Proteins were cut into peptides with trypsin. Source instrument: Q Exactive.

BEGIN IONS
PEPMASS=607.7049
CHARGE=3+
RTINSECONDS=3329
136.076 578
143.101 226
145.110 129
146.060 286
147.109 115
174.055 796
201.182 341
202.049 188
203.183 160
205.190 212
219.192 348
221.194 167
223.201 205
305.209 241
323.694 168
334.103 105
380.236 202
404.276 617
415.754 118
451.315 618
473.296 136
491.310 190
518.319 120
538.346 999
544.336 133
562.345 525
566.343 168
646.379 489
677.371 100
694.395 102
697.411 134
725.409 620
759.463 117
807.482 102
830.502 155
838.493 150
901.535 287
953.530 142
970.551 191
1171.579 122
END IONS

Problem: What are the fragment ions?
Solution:
- y1, 451.315
- y3, 694.395
- y4, 807.482
- b2, 518.319
- b3, 646.379
- b4, 759.463
- b5, 830.502
- b6, 901.535
- y2-NH3, 562.345
- y3-NH3, 677.371
- whole tag, 305.209

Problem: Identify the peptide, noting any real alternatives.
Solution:
1) (+304.21)-NVQIAAILDQK(+304.21) | 95%

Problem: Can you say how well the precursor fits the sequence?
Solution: Taking 607.7066 as the calculated m/z, the error equals -2.9 ppm.

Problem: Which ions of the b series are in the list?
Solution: b2, b3, b4, b5 and b6.

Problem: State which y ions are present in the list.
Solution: y1, y3 and y4.

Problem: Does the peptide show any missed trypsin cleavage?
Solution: It has none.